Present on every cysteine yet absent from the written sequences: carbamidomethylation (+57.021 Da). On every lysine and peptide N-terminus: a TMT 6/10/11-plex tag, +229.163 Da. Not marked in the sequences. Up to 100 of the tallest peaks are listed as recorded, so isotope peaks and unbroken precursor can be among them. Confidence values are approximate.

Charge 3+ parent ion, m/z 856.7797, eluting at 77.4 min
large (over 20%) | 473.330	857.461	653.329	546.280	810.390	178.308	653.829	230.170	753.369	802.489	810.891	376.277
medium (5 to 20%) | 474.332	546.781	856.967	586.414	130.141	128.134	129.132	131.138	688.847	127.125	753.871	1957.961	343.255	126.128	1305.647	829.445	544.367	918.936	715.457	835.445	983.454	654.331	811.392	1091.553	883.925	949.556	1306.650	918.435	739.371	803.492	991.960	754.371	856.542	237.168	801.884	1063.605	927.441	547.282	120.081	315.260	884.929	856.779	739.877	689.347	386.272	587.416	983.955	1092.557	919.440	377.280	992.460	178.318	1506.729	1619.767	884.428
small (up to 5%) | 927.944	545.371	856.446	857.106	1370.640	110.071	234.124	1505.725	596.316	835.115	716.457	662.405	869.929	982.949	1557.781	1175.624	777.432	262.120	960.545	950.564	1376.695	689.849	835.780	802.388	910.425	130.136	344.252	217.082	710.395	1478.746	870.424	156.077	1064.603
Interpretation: RPMYQADVDAENFSELPK [99%]
Chemical formula: C108[13C]8H180N26[15N]2O35S | Explained intensity: 75% | Cleavages seen: 12 of 17 | Stretches of unproven order: P2-Y4, Q5-D7, V8-D9
Assigned peaks:
120.081 imm F
126.128 reporter ion
127.125 reporter ion
128.134 reporter ion
129.132 reporter ion
130.136 reporter ion
130.141 reporter ion
131.138 reporter ion
217.082 internal SE
230.170 tag ion
234.124 internal NF-CO
237.168 y2++
262.120 internal NF
376.277 y1
377.280 y1 13C
386.272 b1
473.330 y2
474.332 y2 13C
546.280 b7++
546.781 b7++ 13C
547.282 b7++ 13C2
586.414 y3
587.416 y3 13C
653.329 b9++
653.829 b9++ 13C
654.331 b9++ 13C2
688.847 b10++
689.347 b10++ 13C
689.849 b10++ 13C2
715.457 y4
716.457 y4 13C
753.369 b11++
753.871 b11++ 13C
754.371 b11++ 13C2
777.432 b4
801.884 b12-NH3++
802.388 b12-NH3++ 13C
802.489 y5
803.492 y5 13C
810.390 b12++
810.891 b12++ 13C
811.392 b12++ 13C2
856.779 p+++
883.925 b13++
884.428 b13++ 13C
884.929 b13++ 13C2
918.435 b14-H2O++
918.936 b14-H2O++ 13C
919.440 b14-H2O++ 13C2
927.441 b14++
927.944 b14++ 13C
949.556 y6
950.564 y6 13C
982.949 b15-H2O++
983.454 b15-NH3++
983.955 b15-NH3++ 13C
991.960 b15++
992.460 b15++ 13C
1063.605 y7
1064.603 y7 13C
1091.553 b7
1092.557 b7 13C
1175.624 y8-NH3
1305.647 b9
1306.650 b9 13C
1376.695 b10
1505.725 b11
1506.729 b11 13C
1619.767 b12

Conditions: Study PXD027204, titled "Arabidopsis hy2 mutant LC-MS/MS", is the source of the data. The biological material was derived from Arabidopsis thaliana. Proteins were digested with trypsin. The peptide ions were fragmented by HCD; the mass spectrometer was Orbitrap Fusion Lumos.